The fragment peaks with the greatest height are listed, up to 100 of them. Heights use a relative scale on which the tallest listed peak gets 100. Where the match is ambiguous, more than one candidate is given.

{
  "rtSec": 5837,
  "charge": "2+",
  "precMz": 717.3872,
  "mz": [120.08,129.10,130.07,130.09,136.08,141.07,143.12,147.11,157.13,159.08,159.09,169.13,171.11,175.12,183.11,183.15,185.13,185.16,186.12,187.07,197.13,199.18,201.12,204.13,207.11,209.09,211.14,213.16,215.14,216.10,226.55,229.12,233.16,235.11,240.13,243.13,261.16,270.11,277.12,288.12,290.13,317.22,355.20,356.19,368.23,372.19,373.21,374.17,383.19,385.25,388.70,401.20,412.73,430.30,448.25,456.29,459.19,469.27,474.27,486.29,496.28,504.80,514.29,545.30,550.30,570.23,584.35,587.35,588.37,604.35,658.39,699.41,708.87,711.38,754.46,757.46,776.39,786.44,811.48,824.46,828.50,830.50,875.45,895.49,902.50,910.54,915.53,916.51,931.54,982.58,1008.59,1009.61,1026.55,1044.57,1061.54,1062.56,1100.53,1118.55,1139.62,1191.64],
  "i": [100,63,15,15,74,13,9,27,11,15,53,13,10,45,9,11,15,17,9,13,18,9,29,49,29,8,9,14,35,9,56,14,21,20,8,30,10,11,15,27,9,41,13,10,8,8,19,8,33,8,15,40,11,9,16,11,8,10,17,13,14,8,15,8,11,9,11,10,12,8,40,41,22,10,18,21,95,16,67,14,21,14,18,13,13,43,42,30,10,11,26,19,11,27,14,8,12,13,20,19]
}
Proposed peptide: ELFESAVALIADR (confident, 99%)
Modified residues: none | Error: +2.5 ppm | Share of listed intensity explained: 31% | Cleavages seen: 9 of 12 | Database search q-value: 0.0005 | Protein: Uncharacterized stress-induced protein (Ferpe_1961, H9UER6) | Residues: 203-215 | Precursor neutral mass: 1432.760 Da | Residues the ladder does not order: E1-L2, I10-D12
Peak annotations: 120.08: imm. F, 175.12: y1, 215.14: a2, 243.13: b2, 270.11: int ESA-H2O, 288.12: int ESA, 372.19: b3-H2O, 474.27: y4, 587.35: y5, 658.39: y6, 708.87: parent-NH3^2, 757.46: y7, 776.39: b7, 811.48: y8-NH3, 828.50: y8, 915.53: y9, 1026.55: y10-H2O, 1044.57: y10, 1191.64: y11
Apparently also in the isolation window: LPSREQLLAMVVGGIQAPIR, charge 3, m/z 716.75; its peaks: 211.14: b2, 456.29: y4, 584.35: y5, 711.38: b6, 754.46: y7, 824.46: b7, 910.54: y9, 1008.59: b9, 1139.62: b10

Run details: Sample: Fervidobacterium pennivorans DSM 9078. Recorded for this sample: strain: DSM 9078; genome: CP003260. Cleavage enzyme: trypsin. Instrument: Orbitrap Exploris 480.